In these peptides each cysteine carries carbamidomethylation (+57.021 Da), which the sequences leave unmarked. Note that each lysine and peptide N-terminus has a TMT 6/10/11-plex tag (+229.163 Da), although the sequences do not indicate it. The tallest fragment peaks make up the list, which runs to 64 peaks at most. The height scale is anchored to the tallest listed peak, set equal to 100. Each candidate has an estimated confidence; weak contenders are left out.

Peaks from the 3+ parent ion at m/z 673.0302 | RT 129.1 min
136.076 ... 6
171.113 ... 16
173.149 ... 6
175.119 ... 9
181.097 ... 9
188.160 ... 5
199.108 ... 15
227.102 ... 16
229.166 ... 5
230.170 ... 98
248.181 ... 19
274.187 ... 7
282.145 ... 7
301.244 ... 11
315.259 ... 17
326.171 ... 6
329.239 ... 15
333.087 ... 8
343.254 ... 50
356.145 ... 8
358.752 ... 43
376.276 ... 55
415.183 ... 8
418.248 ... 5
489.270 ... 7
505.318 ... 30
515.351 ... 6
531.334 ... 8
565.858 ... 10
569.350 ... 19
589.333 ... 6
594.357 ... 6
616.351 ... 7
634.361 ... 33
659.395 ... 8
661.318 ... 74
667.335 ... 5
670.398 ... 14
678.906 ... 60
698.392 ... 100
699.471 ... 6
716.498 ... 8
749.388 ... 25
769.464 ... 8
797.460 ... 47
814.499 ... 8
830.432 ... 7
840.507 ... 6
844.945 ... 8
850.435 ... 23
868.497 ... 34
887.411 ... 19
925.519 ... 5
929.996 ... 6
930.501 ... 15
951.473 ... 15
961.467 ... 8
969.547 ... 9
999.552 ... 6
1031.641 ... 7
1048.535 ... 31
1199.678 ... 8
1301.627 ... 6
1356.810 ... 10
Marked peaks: internal-VA at 171.11 | internal-TP-H2O at 181.10 | internal-TP at 199.11 | internal-PE at 227.10 | whole tag at 230.17 | a1 at 315.26 | b1 at 343.25 | internal-PEE at 356.15 | y1 at 376.28 | internal-PTTD at 415.18 | y2 at 505.32 | b3 at 569.35 | y3-H2O at 616.35 | y3 at 634.36 | a4 at 670.40 | b4 at 698.39 | y4 at 749.39 | a5 at 769.46 | b5 at 797.46 | a6 at 840.51 | y5 at 850.44 | b6 at 868.50 | b7 at 969.55 | y7 at 1048.54
Potential peptides:
1) LPEEVATPTTDEEK 0.99
Modifications: only the fixed ones
Calculated monoisotopic mass: 2016.0669 Da
Mass error: +0.9 ppm
Intensity explained: 58%
Backbone bonds with an ion: 11 of 13
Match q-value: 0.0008
From protein: DNA-directed RNA polymerase I subunit RPA1 (POLR1A, O95602)
Species: Homo sapiens
Probably co-isolated: VCGDPEVTVDALRK/3 at m/z 673.05, with b2 at 489.27 | b4 at 661.32 | y4 at 716.50 | b6 at 887.41 | y7 at 1031.64 | b10 at 1301.63 | y10 at 1356.81

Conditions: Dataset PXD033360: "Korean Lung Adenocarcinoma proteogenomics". The sample derives from Homo sapiens. Recorded for this sample: material: lung tissue; clinical group: never-smoker lung adenocarcinoma without EGFR or ALK alteration; extract: tryptic peptides, high-pH reversed-phase fraction, global proteome; fraction: 10. Enzymatic digestion was performed using trypsin. How were the spectra acquired? On Q Exactive, using HCD.